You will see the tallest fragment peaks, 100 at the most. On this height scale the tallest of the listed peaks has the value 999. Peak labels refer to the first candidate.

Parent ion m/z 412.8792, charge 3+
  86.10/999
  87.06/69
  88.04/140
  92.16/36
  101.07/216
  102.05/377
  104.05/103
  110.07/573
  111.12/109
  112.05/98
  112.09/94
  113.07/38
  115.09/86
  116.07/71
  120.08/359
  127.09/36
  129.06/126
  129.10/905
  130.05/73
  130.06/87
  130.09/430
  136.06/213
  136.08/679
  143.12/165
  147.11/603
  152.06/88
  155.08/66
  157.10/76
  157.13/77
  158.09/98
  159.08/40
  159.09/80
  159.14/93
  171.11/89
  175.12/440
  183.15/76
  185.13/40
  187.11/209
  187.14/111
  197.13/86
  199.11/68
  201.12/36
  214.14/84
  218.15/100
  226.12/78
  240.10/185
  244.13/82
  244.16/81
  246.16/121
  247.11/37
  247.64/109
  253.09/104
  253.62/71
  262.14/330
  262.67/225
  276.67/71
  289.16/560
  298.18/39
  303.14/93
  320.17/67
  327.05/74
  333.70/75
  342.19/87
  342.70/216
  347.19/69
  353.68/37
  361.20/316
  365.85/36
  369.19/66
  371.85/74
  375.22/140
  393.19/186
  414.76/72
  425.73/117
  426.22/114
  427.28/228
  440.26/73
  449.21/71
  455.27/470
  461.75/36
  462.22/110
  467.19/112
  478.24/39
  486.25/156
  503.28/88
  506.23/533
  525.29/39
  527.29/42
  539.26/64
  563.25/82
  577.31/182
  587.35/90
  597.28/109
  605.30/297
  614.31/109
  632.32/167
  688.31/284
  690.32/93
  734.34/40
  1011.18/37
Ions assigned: 86.10 [imm L/I], 129.10 [y1-H2O], 136.08 [imm Y], 147.11 [y1], 506.23 [b4], 130.09 [y1-NH3], 102.05 [imm E], 262.14 [y2], 605.30 [b5], 101.07 [imm Q], 577.31 [a5], 632.32 [y5], 486.25 [y4-NH3], 88.04 [imm D], 375.22 [y3], 614.31 [y5-H2O], 112.09 [imm R-NH3], 303.14 [b2-NH3], 503.28 [y4], 244.13 [y2-H2O], 253.62 [b4 2+], 449.21 [b3], 320.17 [b2], 734.34 [b6], 478.24 [a4]
Top hit: YREGVEQIDK - almost certain
Mods: none; Calculated monoisotopic mass: 1235.6146 Da; Backbone bonds with an ion: 8 of 9; Taxon: Caulobacter vibrioides; Neutral mass: 1235.616 Da

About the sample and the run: The specimen is from Caulobacter vibrioides NA1000. The sample: strain: NA1000; material: cells; genotype: wild type; time: exponential phase; medium: PYE; extract: SCX fraction, IMAC phosphopeptide enrichment. Digestion of the proteins employed trypsin. Instrument: Q Exactive; fragmentation: HCD.